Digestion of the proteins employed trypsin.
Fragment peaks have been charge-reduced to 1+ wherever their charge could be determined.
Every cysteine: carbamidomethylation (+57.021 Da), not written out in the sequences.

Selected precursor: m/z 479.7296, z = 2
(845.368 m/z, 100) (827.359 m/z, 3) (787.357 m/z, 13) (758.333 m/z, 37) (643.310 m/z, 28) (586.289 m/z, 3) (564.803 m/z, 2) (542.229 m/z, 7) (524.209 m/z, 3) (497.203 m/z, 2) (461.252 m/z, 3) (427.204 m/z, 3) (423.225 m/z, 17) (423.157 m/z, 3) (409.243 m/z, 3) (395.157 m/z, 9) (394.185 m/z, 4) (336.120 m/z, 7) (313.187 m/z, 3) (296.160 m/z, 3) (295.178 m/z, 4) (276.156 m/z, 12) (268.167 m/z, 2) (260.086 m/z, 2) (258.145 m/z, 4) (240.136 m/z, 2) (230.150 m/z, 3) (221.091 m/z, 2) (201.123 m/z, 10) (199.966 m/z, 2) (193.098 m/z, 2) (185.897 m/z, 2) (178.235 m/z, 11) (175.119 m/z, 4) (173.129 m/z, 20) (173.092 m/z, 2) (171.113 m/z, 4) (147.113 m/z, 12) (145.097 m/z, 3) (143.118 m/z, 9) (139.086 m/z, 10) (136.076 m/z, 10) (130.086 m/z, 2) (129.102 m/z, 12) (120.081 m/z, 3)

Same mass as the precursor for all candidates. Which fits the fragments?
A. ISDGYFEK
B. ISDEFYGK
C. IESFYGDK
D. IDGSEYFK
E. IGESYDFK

Candidate A: ISDGYFEK. Number of matched b and y ions: 8 for A, 5 for B, 2 for C, 3 for D and 3 for E.

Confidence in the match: 0.99
Peak assignments:
ion	m/z
y7	845.368
y6	758.333
y5	643.310
a2	173.129
y3	423.225
y1-18	129.102
y2	276.156
y1	147.113
immonium Y	136.076
b2	201.123
internal DGY	336.120
y2-18	258.145
immonium F	120.081
y7-18	827.359
y4	586.289
internal GYFE	497.203
internal SDG	260.086
internal GY-28	193.098
internal GY	221.091
y1-17	130.086